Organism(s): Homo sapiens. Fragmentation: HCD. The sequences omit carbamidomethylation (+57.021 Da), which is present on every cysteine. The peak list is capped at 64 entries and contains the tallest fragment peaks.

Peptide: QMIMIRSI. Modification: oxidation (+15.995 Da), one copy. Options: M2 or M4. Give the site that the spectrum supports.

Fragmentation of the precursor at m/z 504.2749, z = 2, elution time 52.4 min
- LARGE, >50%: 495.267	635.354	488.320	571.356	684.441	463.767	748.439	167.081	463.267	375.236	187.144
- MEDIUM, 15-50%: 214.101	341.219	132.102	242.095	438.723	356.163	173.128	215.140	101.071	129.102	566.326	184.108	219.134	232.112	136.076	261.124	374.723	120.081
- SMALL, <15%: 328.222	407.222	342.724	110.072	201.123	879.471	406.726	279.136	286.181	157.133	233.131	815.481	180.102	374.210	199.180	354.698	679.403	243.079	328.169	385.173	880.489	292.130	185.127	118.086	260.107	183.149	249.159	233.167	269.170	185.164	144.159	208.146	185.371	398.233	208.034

Site assignment: M4 (QMIM[Oxidation]IRSI). y6^2 at 374.723, y5 at 635.354 and y6 at 748.439 will fit M4 but will not fit M2.

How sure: 0.99
Ion assignments: 101.071 a1; 132.102 y1; 201.123 y2-H2O; 219.134 y2; 232.112 a2; 233.131 internal IM[Oxidation]-CO; 242.095 b2-H2O; 243.079 b2-NH3; 260.107 b2; 261.124 internal IM[Oxidation]; 342.724 y6-CH4SO^2; 356.163 b3-NH3; 374.210 internal IM[Oxidation]I; 374.723 y6^2; 375.236 y3; 438.723 b7^2; 488.320 y4; 495.267 p-H2O^2; 571.356 y5-CH4SO; 635.354 y5; 684.441 y6-CH4SO; 748.439 y6; 815.481 y7-CH4SO; 879.471 y7